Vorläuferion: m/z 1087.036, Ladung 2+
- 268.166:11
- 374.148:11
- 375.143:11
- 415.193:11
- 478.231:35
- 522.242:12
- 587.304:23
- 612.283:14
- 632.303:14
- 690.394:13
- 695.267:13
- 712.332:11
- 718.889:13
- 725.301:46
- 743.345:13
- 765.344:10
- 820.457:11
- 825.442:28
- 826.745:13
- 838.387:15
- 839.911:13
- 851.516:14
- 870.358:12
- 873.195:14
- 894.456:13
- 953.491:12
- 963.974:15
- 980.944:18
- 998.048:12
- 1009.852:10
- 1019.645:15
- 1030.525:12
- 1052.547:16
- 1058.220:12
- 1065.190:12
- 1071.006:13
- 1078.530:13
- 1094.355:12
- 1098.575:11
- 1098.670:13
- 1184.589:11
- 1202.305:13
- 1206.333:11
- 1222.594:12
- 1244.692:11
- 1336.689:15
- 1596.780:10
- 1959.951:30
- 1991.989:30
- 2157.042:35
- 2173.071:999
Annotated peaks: 478.231 is y4, 690.394 is y6, 1222.594 is y10, 725.301 is b6, 838.387 is b7, 1596.780 is b13, 839.911 is b14-NH3(2+), 1078.530 is precursor-NH3(2+), 2173.071 is precursor
Putative IDs: {"DVMQNHLLQMLC[+57.0215]LVAMEK": 0.85}
PTMs: carbamidomethylation on C12
Calculated mass: 2172.0564 Da
Explained intensity: 65%
Bond coverage: 6 of 17
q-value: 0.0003
Measured neutral mass: 2172.057 Da

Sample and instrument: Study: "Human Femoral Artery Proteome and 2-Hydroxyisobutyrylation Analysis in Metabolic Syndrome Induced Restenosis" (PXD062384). organism=Homo sapiens. Protein digestion was performed with trypsin. Mass spectrometer: timsTOF Pro. Charge deconvolution was applied to those fragments whose charge was readable.